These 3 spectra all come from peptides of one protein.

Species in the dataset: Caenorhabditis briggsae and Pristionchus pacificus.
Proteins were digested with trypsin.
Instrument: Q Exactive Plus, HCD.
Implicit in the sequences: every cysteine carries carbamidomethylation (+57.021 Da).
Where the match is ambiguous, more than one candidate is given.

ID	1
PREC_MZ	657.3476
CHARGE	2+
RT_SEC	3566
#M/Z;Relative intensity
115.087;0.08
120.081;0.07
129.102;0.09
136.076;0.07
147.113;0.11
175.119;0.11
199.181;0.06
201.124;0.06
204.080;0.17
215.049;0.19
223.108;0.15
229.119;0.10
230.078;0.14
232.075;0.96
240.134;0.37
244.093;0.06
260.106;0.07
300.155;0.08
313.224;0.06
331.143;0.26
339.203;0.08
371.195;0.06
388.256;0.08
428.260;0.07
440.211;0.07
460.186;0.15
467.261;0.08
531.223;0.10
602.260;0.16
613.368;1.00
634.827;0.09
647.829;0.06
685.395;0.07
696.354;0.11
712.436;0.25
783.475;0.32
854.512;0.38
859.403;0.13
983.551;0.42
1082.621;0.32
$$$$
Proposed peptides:
- ACVEAAVPQLQK, 99%
Labelled peaks: 147.113: y1 +K; 388.256: y3 +LQ; 613.368: y5 +PQ; 712.436: y6 +V; 783.475: y7 +A; 854.512: y8 +A; 983.551: y9 +E; 1082.621: y10 +V; 232.075: b2 +AC; 331.143: b3 +V; 460.186: b4 +E; 531.223: b5 +A; 602.260: b6 +A; 129.102: y1-H2O; 204.080: a2; 201.124: int VE-CO; 229.119: int VE; 260.106: int CV; 300.155: int VEA; 339.203: int PQL; 371.195: int VEAA; 467.261: int PQLQ

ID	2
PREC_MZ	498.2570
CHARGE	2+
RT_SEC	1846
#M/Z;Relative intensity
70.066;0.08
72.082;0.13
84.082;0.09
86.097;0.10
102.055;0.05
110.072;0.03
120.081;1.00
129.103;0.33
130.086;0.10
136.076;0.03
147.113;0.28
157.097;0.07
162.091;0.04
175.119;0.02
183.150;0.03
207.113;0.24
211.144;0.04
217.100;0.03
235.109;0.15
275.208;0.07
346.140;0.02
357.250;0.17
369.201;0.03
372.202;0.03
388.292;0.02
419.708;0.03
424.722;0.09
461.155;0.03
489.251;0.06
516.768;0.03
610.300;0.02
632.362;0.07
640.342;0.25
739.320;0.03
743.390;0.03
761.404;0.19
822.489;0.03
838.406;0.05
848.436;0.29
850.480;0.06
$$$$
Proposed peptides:
- FSEDEIKK, 99%
Labelled peaks: 147.113: y1 +K; 275.208: y2 +K; 388.292: y3 +I; 632.362: y5 +DE; 761.404: y6 +E; 848.436: y7 +S; 424.722: y7^2; 235.109: b2 +FS; 129.103: y1-H2O; 130.086: y1-NH3; 743.390: y6-H2O; 372.202: y6-H2O^2; 217.100: b2-H2O; 346.140: b3-H2O; 207.113: a2; 489.251: prec-H2O^2; 461.155: int SEDE; 84.082: K-NH3 immonium; 86.097: L/I immonium; 102.055: E immonium; 120.081: F immonium

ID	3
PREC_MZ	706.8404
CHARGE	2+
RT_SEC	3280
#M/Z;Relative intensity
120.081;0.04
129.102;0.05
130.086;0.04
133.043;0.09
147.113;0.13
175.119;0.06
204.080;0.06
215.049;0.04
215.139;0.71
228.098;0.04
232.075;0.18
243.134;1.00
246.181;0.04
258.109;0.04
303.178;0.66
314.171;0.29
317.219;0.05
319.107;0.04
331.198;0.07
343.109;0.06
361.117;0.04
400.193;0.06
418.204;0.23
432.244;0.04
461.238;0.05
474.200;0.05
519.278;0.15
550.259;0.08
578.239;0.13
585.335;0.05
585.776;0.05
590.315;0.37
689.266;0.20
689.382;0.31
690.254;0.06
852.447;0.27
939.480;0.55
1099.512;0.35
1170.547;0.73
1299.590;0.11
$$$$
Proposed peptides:
- IEACSYVASDAVK, 99%
Labelled peaks: 147.113: y1 +K; 246.181: y2 +V; 317.219: y3 +A; 432.244: y4 +D; 519.278: y5 +S; 590.315: y6 +A; 689.382: y7 +V; 852.447: y8 +Y; 939.480: y9 +S; 1099.512: y10 +C; 550.259: y10^2; 1170.547: y11 +A; 585.776: y11^2; 1299.590: y12 +E; 243.134: b2 +IE; 314.171: b3 +A; 474.200: b4 +C; 129.102: y1-H2O; 130.086: y1-NH3; 461.238: y9-H2O^2; 215.139: a2; 204.080: int AC-CO; 232.075: int AC; 319.107: int ACS; 343.109: int EAC-H2O; 361.117: int EAC; 133.043: C(cam) immonium

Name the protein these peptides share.
Phosphorylase b kinase regulatory subunit (WBGene00109427, A0A2A6D386, Pristionchus pacificus).